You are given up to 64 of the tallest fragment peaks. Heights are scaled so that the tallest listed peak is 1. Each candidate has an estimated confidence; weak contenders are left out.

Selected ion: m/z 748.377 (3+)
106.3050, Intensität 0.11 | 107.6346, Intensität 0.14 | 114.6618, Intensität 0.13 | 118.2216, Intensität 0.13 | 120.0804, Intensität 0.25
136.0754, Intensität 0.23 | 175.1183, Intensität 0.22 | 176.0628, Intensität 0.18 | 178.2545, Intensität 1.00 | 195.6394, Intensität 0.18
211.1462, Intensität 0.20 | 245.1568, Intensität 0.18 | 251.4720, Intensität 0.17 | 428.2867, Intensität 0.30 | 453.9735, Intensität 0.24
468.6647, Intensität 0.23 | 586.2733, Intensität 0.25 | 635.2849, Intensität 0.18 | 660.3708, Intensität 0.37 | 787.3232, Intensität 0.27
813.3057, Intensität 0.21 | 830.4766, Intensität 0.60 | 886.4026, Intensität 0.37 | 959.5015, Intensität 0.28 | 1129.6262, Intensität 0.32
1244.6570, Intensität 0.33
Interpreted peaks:
  175.1183 y1
  586.2733 b12 2+
  660.3708 y6
  787.3232 b8
  830.4766 y8
  886.4026 b9
  1129.6262 y11
  1244.6570 y12
Rank 1: [+42.0106]-SGDKGDANVIDGLEGLAATIER
Confidence in the match: less likely
Observed mass: 2242.109 Da

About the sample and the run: Sample conditions: organism: Saccharomyces cerevisiae. Proteolysis: trypsin. Fragmentation: HCD.